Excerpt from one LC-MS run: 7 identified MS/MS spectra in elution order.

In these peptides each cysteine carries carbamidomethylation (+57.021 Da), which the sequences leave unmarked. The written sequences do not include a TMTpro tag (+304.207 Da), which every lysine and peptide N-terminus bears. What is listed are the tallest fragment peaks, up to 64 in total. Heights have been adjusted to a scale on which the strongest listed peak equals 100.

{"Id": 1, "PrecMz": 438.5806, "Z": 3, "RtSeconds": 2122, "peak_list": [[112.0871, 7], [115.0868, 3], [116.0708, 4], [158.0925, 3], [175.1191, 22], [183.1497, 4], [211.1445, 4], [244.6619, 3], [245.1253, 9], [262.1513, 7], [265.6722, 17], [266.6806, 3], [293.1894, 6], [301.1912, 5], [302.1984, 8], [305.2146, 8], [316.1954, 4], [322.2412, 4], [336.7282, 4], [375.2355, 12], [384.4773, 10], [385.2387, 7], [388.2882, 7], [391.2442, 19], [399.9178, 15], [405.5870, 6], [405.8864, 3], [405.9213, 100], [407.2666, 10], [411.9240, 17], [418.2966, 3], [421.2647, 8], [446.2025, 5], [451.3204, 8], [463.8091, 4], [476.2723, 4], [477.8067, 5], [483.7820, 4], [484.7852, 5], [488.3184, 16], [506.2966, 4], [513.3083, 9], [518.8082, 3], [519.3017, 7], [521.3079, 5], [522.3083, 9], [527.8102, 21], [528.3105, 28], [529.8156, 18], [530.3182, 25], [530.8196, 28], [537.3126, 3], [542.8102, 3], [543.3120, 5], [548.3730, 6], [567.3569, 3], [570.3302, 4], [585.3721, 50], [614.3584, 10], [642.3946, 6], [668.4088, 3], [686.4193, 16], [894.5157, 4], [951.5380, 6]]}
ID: S[+79.9663]RTPLISR
Reliability: 0.98
Bond coverage: 6 of 7
Fragment ions:
405.9213: prec-H3PO4+++
585.3721: y5
175.1191: y1
265.6722: b2-H3PO4++
686.4193: y6
488.3184: y4
375.2355: y3
245.1253: y2-NH3
421.2647: b5-H3PO4++
305.2146: cleaved tag
112.0871: imm. R-NH3
262.1513: y2
293.1894: y5++
477.8067: b6-H3PO4++
211.1445: int. PL
183.1497: int. PL-CO
316.1954: b3-H3PO4++
158.0925: y1-NH3
668.4088: y6-H2O
244.6619: y4++
567.3569: y5-H2O

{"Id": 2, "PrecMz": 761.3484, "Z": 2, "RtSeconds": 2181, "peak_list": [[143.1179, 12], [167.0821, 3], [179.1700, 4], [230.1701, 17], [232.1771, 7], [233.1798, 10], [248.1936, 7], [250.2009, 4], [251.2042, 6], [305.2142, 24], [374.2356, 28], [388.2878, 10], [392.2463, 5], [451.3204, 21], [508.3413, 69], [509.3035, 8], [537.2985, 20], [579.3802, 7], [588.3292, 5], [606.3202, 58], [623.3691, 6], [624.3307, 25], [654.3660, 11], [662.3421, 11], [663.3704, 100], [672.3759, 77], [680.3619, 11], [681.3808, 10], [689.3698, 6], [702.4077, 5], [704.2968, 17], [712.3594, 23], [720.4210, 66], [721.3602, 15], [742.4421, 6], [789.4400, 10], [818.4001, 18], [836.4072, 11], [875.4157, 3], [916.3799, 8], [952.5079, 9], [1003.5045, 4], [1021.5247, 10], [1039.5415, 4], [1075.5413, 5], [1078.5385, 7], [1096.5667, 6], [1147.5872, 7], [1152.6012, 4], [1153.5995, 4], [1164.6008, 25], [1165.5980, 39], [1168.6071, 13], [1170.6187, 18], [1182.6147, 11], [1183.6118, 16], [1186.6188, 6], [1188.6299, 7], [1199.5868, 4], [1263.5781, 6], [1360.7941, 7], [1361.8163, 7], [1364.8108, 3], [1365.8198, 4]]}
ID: S[+79.9663]YS[+79.9663]PDGK
Reliability: 0.98
Bond coverage: 4 of 6
Fragment ions:
508.3413: y2
720.4210: y4
305.2142: cleaved tag
712.3594: prec-H3PO4++
451.3204: y1
537.2985: b2-H3PO4
704.2968: b3-H3PO4
789.4400: y5-H3PO4
952.5079: y6-H3PO4
916.3799: b5-H3PO4
623.3691: y3
702.4077: y4-H2O

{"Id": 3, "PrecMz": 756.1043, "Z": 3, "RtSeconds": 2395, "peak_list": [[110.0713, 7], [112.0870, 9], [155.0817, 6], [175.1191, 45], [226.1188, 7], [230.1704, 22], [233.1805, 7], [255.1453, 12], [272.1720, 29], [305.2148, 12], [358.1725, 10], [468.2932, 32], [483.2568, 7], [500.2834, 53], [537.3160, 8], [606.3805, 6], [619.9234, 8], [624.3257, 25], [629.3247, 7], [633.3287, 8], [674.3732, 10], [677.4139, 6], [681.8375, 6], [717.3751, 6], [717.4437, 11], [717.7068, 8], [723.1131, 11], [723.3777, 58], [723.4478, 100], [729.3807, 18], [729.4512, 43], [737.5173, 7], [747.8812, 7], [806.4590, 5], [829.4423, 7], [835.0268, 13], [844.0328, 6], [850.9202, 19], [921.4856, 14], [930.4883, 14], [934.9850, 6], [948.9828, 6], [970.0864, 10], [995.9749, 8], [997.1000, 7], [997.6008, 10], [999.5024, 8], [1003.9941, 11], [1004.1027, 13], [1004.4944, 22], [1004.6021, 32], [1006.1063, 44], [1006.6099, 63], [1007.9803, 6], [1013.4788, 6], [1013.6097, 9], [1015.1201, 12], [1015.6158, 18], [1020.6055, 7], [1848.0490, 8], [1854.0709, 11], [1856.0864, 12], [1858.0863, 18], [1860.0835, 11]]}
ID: KKS[+79.9663]TSLEPVER
Reliability: 0.99
Bond coverage: 6 of 10
Fragment ions:
723.4478: prec-H3PO4+++
500.2834: y4
175.1191: y1
930.4883: y8
835.0268: b7-H3PO4++
305.2148: cleaved tag
997.6008: b10-H3PO4++
112.0870: imm. R-NH3
999.5024: y9-H3PO4
619.9234: b3-H3PO4++
737.5173: b1
483.2568: y4-NH3
829.4423: y7
629.3247: y5

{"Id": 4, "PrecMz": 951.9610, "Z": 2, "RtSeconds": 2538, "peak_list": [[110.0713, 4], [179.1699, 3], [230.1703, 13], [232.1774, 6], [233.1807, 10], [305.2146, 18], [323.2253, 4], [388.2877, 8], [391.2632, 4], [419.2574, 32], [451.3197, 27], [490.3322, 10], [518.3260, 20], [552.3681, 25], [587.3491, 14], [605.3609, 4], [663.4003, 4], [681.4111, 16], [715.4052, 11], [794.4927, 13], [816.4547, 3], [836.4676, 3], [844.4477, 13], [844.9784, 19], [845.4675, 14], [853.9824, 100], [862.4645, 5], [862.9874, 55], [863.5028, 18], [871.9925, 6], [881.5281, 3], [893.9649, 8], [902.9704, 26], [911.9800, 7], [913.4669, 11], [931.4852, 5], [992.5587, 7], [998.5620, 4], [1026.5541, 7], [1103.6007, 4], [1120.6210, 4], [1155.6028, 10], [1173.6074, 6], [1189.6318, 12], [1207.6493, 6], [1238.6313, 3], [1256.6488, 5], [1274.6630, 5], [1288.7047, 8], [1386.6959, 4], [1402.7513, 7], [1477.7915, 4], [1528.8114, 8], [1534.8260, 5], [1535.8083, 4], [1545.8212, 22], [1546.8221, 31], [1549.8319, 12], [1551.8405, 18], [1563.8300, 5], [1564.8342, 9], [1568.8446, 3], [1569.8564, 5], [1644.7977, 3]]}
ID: NVS[+79.9663]QES[+79.9663]LETK
Reliability: 0.99
Bond coverage: 6 of 9
Fragment ions:
419.2574: b1
451.3197: y1
902.9704: prec-H3PO4++
552.3681: y2
518.3260: b2
305.2146: cleaved tag
681.4111: y3
587.3491: b3-H3PO4
794.4927: y4
844.4477: b5-H3PO4
715.4052: b4-H3PO4
490.3322: a2
992.5587: y6-H3PO4
1120.6210: y7-H3PO4
391.2632: a1
663.4003: y3-H2O
1386.6959: y9-H3PO4

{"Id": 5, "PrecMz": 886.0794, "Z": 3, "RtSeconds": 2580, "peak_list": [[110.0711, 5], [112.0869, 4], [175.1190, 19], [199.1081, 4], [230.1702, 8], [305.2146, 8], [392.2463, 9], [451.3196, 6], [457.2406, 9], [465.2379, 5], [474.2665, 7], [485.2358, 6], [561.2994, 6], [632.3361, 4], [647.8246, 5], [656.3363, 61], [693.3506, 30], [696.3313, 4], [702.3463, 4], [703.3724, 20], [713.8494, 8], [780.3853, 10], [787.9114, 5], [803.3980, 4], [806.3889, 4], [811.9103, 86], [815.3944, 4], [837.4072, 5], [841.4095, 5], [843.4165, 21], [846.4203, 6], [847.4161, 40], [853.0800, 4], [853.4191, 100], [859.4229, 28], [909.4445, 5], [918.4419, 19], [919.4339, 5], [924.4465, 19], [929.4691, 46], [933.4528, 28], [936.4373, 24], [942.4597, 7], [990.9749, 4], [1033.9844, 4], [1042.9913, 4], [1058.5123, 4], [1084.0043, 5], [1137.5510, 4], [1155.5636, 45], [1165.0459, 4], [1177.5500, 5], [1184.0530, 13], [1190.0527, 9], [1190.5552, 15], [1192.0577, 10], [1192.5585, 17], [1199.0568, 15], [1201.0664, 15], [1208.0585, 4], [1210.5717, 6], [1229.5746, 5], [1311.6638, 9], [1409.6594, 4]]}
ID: SWDSSS[+79.9663]PVDRPEPEAASPTTR
Reliability: 0.95
Bond coverage: 14 of 20
Fragment ions:
853.4191: prec-H3PO4+++
811.9103: y15++
656.3363: y12++
929.4691: y9
1155.5636: y11
693.3506: b3
933.4528: y18-H3PO4++
936.4373: b6-H3PO4
703.3724: y7
175.1190: y1
780.3853: b4
457.2406: y4-NH3
1311.6638: y12
392.2463: b1
305.2146: cleaved tag
713.8494: y13++
474.2665: y4
846.4203: y16-H3PO4++
561.2994: y5
647.8246: y12-NH3++
1084.0043: y20-H3PO4++
465.2379: y9++
702.3463: b10-H3PO4++
1137.5510: y11-H2O
1409.6594: y13-NH3
1042.9913: b17-H3PO4++
1058.5123: y10
112.0869: imm. R-NH3
815.3944: y8-NH3
990.9749: y19-H3PO4++
632.3361: y6
199.1081: int. PT
803.3980: y15-NH3++

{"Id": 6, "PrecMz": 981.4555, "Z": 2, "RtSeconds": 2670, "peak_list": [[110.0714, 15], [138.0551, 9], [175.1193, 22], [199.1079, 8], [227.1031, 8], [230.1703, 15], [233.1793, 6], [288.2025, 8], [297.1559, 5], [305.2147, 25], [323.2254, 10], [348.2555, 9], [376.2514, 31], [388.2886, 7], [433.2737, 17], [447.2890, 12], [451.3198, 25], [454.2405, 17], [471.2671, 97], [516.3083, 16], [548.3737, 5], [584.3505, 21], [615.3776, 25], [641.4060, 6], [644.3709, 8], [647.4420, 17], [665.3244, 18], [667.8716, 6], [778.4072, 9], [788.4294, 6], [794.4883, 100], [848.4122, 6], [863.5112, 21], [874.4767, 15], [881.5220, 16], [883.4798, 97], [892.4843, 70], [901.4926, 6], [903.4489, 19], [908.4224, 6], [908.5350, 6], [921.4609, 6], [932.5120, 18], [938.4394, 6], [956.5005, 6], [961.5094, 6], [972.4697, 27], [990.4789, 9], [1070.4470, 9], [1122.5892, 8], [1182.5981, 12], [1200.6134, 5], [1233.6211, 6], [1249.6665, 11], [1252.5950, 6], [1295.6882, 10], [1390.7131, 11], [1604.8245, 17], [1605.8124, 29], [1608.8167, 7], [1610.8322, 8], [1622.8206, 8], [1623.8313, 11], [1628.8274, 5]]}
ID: AAS[+79.9663]QGSDS[+79.9663]PLLPAQR
Reliability: 0.98
Bond coverage: 6 of 14
Fragment ions:
794.4883: y7
471.2671: y4
376.2514: b1
305.2147: cleaved tag
175.1193: y1
863.5112: y8-H3PO4
584.3505: y5
903.4489: b7-H3PO4
454.2405: y4-NH3
516.3083: b3-H3PO4
447.2890: b2
1070.4470: b8-H3PO4
348.2555: a1
1122.5892: y11-H3PO4
644.3709: b4-H3PO4
788.4294: b6-H3PO4
297.1559: int. PAQ

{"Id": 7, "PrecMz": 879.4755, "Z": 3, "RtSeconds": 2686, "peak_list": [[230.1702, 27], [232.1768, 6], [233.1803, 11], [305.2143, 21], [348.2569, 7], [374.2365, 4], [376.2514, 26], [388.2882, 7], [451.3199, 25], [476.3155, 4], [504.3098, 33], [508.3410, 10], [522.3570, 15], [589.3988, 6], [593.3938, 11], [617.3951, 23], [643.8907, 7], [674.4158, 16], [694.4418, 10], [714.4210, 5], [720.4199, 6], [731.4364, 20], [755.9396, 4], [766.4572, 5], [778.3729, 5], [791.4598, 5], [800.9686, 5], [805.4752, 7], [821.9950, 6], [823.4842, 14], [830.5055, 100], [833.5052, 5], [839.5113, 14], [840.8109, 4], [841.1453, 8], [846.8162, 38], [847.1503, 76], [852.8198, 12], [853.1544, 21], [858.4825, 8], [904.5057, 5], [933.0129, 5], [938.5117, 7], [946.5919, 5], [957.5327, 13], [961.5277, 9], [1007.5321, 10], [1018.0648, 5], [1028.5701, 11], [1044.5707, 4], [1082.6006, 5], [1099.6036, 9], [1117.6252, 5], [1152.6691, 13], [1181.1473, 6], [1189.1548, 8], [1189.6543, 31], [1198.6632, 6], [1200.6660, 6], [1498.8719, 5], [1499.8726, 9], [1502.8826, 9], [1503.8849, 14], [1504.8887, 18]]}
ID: AQLGGPEAAKS[+79.9663]DETAAK
Reliability: 0.99
Bond coverage: 15 of 16
Fragment ions:
847.1503: prec-H3PO4+++ iso1
846.8162: prec-H3PO4+++
504.3098: b2
376.2514: b1
451.3199: y1
617.3951: b3
305.2143: cleaved tag
731.4364: b5
674.4158: b4
522.3570: y2
823.4842: y5
957.5327: b7
593.3938: y3
1028.5701: b8
694.4418: y4
1007.5321: y7-H3PO4
1099.6036: b9
961.5277: y14-H3PO4++
858.4825: b12-H3PO4++
348.2569: a1
805.4752: y5-H2O
938.5117: y6
720.4199: y8-H3PO4++
589.3988: a3
904.5057: y12-H3PO4++
1018.0648: y15-H3PO4++
933.0129: y13-H3PO4++
800.9686: b11-H3PO4++
766.4572: b10++
791.4598: y10-H3PO4++
476.3155: a2
755.9396: y9-H3PO4++
1044.5707: b16-H3PO4++

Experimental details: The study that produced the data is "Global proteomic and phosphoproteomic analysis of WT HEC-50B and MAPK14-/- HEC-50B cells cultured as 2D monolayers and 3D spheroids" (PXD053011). Sample from Homo sapiens. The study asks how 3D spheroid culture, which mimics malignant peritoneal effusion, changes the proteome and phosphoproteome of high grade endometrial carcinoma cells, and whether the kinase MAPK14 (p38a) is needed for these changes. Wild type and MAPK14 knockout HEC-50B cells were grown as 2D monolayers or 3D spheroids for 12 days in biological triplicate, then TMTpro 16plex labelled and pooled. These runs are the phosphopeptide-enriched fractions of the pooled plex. Recorded for this sample: strain: HEC-50B; material: cells; time: 12 days culture; extract: phosphopeptides (Fe-NTA enrichment); mixed conditions: wild type and MAPK14 knockout, 2D monolayer and 3D spheroid; fraction: 4. Proteins were proteolysed with trypsin. Instrument = Orbitrap Exploris 480; fragmentation = HCD.